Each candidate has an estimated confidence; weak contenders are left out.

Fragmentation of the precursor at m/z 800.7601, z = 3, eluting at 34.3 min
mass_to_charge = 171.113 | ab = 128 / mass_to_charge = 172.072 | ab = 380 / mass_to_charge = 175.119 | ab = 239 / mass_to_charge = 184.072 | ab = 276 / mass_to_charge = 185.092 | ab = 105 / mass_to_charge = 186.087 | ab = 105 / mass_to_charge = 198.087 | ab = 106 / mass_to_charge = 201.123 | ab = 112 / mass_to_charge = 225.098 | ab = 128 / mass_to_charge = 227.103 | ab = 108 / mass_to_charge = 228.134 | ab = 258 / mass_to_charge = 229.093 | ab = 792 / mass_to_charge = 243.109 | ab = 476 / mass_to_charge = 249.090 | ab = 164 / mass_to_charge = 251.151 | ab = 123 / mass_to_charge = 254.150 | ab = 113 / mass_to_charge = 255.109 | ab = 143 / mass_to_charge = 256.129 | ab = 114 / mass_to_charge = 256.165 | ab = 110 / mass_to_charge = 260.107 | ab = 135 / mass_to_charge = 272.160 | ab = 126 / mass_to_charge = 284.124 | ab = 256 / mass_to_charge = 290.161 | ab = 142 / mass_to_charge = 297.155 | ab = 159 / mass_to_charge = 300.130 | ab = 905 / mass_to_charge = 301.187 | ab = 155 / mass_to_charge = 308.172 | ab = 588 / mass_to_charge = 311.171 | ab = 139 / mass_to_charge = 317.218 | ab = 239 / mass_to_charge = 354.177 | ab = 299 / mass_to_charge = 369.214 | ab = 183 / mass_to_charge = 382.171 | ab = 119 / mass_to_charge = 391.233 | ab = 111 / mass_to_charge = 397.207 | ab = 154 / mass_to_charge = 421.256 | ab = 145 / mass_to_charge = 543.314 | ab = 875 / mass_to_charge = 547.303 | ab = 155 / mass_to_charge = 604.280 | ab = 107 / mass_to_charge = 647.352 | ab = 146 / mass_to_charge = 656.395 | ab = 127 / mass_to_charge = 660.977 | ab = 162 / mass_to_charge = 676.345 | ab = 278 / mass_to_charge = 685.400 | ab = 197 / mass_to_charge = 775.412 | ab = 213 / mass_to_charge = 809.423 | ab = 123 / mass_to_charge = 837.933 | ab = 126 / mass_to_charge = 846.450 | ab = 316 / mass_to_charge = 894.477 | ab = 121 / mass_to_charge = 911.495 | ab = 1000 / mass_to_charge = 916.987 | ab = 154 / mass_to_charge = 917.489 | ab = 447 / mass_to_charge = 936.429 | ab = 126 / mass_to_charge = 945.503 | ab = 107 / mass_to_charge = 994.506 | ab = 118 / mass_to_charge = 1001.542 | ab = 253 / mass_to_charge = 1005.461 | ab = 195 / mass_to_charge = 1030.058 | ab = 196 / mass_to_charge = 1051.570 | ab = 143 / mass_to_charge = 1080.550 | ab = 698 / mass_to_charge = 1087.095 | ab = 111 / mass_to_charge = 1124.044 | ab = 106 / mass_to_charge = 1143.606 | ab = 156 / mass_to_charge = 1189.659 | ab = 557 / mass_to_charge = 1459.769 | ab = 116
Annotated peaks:
317.218 y3 +GIK
543.314 y5 +PE
272.160 y5^2
656.395 y6 +L
1189.659 y11
809.423 y14^2 +FSH[Carbamidomethyl]
837.933 y15^2 +G
894.477 y16^2 +L
1001.542 y18^2 +LT
1030.058 y19^2 +G
172.072 b2 +GN
243.109 b3 +A
225.098 b3-H2O
382.171 b5-NH3
228.134 internal AVG
284.124 internal PEG
397.207 internal LPEG
647.352 internal PVEHAL
First choice: GNAVGLTLGFSH[Carbamidomethyl]PVEHALPEGIK (70%)
Precursor neutral mass: 2399.258 Da

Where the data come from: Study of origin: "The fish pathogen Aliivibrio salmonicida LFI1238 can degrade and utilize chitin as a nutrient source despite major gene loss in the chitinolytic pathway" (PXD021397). Source species: Aliivibrio salmonicida LFI1238. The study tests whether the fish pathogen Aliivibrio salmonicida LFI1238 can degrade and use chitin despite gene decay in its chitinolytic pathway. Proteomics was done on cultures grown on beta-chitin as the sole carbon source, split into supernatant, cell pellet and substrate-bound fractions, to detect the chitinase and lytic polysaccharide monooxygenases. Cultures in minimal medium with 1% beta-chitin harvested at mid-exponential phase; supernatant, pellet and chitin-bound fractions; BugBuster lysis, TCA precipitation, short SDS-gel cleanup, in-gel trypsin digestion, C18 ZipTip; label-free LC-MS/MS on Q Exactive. Sample conditions: strain: LFI1238; medium: minimal medium with 1% beta-chitin as sole carbon source; time: mid-exponential phase. Digestion: trypsin. Mass spectrometer Q Exactive, fragmentation HCD.